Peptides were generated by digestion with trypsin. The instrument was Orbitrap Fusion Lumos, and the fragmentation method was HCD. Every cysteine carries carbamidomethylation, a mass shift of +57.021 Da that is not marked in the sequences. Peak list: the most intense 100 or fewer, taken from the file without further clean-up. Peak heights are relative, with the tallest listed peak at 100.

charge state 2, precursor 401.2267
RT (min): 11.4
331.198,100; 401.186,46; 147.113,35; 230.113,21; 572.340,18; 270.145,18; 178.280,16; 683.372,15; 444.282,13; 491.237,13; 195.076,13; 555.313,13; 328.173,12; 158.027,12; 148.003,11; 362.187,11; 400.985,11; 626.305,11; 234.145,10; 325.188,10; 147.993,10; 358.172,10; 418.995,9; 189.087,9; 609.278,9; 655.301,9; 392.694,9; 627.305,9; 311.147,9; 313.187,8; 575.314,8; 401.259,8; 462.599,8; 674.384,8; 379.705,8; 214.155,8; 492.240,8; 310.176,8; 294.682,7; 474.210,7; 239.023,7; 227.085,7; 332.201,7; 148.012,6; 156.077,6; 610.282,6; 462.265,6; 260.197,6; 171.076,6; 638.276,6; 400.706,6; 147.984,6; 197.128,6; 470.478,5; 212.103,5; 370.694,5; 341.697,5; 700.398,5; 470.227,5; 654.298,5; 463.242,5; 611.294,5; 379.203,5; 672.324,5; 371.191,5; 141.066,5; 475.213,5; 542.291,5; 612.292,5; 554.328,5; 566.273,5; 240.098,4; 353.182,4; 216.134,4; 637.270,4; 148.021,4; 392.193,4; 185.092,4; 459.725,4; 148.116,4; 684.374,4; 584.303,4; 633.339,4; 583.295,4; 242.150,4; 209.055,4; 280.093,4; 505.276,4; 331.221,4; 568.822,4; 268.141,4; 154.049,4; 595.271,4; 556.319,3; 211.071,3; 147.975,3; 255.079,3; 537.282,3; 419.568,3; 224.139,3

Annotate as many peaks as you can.
147.113 -> y1, 234.145 -> y2, 331.198 -> y3, 444.282 -> y4, 572.340 -> y5, 700.398 -> y6, 230.113 -> b2, 358.172 -> b3, 216.134 -> y2-18, 313.187 -> y3-18, 554.328 -> y5-18, 555.313 -> y5-17, 683.372 -> y6-17, 341.697 -> y6-18^2, 212.103 -> b2-18, 332.201 -> y3 iso1, 556.319 -> y5-17 iso1, 684.374 -> y6-17 iso1

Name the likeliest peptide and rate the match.
TQQIPSK
Match confidence: 99%

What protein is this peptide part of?
Centrosomal protein of 295 kDa (CEP295, Q9C0D2, Homo sapiens), residues 378 to 384.

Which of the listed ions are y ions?
y1, y2, y3, y4, y5 and y6.

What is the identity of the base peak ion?
You are looking at y3 at m/z 331.198, which corresponds to the last 3 residues (PSK), charge 1+.